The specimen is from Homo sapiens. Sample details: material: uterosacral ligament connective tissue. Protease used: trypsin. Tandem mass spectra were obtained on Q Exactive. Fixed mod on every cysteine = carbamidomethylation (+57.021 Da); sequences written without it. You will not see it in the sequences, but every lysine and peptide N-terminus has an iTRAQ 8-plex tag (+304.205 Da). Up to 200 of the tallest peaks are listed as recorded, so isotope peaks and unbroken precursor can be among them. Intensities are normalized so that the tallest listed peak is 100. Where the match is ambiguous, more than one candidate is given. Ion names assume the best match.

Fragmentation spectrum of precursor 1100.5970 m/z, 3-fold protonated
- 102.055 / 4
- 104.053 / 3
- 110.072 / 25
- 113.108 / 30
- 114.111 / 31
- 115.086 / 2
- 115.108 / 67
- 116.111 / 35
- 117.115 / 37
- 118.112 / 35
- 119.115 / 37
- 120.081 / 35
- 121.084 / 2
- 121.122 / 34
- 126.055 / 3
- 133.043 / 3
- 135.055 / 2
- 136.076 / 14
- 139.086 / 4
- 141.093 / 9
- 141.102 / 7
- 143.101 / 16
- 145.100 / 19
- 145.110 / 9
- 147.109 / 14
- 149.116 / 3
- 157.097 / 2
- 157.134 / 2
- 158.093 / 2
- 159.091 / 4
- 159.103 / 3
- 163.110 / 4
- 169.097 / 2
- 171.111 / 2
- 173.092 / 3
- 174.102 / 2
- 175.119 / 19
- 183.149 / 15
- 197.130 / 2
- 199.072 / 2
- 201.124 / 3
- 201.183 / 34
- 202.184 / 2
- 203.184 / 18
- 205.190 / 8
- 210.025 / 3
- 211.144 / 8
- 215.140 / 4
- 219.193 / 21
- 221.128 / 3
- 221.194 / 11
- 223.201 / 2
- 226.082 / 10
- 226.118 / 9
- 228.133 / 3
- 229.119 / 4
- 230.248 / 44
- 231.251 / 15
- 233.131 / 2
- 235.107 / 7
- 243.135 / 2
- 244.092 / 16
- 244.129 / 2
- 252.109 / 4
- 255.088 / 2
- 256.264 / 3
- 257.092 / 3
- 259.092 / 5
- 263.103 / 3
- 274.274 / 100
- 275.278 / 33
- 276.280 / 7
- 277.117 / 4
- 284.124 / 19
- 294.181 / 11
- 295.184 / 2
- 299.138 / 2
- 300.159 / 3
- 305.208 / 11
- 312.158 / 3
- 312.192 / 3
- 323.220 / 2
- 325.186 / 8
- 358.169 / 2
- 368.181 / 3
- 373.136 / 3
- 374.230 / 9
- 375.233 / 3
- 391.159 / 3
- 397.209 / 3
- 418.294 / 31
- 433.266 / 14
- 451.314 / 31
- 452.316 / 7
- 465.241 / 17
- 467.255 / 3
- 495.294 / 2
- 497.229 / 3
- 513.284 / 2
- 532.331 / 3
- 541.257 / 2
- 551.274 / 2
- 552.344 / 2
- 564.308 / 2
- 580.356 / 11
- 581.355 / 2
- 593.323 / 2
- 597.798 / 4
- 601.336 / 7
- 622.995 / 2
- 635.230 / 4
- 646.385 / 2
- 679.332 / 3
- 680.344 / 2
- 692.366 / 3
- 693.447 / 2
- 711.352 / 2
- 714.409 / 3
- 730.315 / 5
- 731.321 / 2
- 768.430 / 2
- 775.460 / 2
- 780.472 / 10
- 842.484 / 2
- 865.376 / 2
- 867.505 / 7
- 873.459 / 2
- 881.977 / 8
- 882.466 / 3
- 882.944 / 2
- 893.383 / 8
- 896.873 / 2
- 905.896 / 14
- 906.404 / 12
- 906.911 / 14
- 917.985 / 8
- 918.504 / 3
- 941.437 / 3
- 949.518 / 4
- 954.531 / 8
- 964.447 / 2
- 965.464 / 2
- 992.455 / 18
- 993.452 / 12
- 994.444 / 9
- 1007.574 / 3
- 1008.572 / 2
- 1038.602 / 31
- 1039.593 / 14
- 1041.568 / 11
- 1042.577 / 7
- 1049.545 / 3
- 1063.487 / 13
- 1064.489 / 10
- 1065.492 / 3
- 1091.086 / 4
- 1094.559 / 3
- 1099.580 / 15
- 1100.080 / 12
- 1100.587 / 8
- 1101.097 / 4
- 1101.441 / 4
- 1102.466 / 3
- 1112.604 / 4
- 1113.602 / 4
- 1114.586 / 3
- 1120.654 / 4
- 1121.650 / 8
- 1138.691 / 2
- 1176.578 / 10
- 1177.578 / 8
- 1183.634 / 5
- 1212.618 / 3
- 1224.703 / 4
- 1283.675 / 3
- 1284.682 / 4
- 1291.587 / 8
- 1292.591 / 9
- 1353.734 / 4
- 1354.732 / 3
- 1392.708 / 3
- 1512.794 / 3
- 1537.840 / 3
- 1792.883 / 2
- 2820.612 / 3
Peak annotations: 175.119 is y1 +R; 601.336 is y5; 714.409 is y6 +L; 1038.602 is y9 +PLN; 1224.703 is y11 +SV; 1353.734 is y12 +E; 1537.840 is y14 +AL; 418.294 is b1 +L; 532.331 is b2 +N; 646.385 is b3 +N; 1007.574 is b6 +LTF; 1120.654 is b7 +L; 881.977 is b12++; 158.093 is y1-NH3; 244.129 is y4-NH3++; 873.459 is b12-NH3++; 1284.682 is b20-H2O++; 102.055 is imm. E; 110.072 is imm. H; 136.076 is imm. Y; 113.108 is reporter; 114.111 is reporter; 115.108 is reporter; 116.111 is reporter; 117.115 is reporter; 118.112 is reporter; 119.115 is reporter; 121.122 is reporter; 1008.572 is b6 isotope; 1354.732 is y12 isotope
Assignment: LNNLTFLYLDHNALESVPLNLPESLR (0.90)
Modified residues: only the fixed ones; Calculated monoisotopic mass: 3298.7868 Da; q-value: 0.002; Protein match: Mimecan (OGN, P20774); Residues: 212-237; Organism: Homo sapiens; Measured neutral mass: 3298.769 Da